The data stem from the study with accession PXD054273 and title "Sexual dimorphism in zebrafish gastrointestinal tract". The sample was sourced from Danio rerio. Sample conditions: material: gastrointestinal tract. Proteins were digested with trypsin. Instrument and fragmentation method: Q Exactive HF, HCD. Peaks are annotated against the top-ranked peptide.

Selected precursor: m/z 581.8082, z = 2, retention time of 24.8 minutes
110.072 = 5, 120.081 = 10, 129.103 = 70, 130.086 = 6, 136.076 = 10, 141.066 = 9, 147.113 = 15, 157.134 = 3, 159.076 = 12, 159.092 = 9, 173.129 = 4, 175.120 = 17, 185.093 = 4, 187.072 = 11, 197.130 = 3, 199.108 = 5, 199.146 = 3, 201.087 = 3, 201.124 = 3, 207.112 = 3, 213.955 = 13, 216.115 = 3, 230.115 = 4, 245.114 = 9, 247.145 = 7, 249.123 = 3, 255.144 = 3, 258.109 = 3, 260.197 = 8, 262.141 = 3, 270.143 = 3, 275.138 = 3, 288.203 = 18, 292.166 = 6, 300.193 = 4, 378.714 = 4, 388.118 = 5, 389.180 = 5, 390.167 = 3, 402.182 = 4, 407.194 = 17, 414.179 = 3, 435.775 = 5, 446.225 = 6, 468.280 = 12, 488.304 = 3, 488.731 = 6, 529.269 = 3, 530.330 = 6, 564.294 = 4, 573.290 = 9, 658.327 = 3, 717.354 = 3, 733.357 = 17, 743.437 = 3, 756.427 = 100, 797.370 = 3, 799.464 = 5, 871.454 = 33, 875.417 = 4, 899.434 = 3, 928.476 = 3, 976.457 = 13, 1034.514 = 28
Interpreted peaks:
y1 +R 175.12
y2 +L 288.20
y4 +LE 530.33
y6 +PE 756.43
y6++ 378.71
y7 +D 871.45
y8 +Y 1034.51
b2 +KY 292.17
b3 +D 407.19
b7 875.42
b2-NH3 275.14
b3-H2O 389.18
b3-NH3 390.17
imm Y 136.08
Best hit: KYDPELELR
Estimated confidence: very strong
Modified residues: none
Molecular formula: C52H83N13O17
Precursor error: -1.0 ppm
Backbone bonds with an ion: 6 of 8
Protein match: Transgelin (tagln, A0A8M9QHD6)
Location: 28-36
Precursor neutral mass: 1161.602 Da
Order not shown by the fragments: P4-E5, L6-E7